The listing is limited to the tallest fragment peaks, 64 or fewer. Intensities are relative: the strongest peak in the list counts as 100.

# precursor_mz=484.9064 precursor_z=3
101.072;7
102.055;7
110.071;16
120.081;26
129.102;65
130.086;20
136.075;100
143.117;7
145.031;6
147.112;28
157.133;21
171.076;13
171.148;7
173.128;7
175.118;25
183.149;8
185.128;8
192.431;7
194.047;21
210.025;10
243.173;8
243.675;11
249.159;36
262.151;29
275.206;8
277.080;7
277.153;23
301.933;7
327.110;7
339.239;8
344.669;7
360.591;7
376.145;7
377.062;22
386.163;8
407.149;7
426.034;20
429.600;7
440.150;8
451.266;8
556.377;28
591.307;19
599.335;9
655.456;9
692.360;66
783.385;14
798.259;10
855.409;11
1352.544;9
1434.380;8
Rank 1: M[+15.9949]EYNEDVAPLKK - confident
Theoretical neutral mass: 1451.6966 Da
Precursor error: +0.5 ppm
Explained intensity: 38%
Bonds covered: 7 of 11
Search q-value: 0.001
Species: Flavobacterium johnsoniae
Order taken from the database: M1-E2, N4-D6, P9-L10
Peak annotations: y1 at 147.112, y2 at 275.206, y4++ at 243.173, y5 at 556.377, y6 at 655.456, b2 at 277.080, b3 at 440.150, b6 at 798.259, y1-H2O at 129.102, y1-NH3 at 130.086, b3-CH4SO at 376.145, internal-PLK at 339.239, imm E at 102.055, imm Y at 136.075

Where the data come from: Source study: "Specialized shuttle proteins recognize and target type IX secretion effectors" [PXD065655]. Source species: Flavobacterium johnsoniae. Protease used: trypsin. The instrument was Q Exactive Plus. Multiply charged fragments may be listed at their singly charged m/z, since the data were charge-deconvoluted.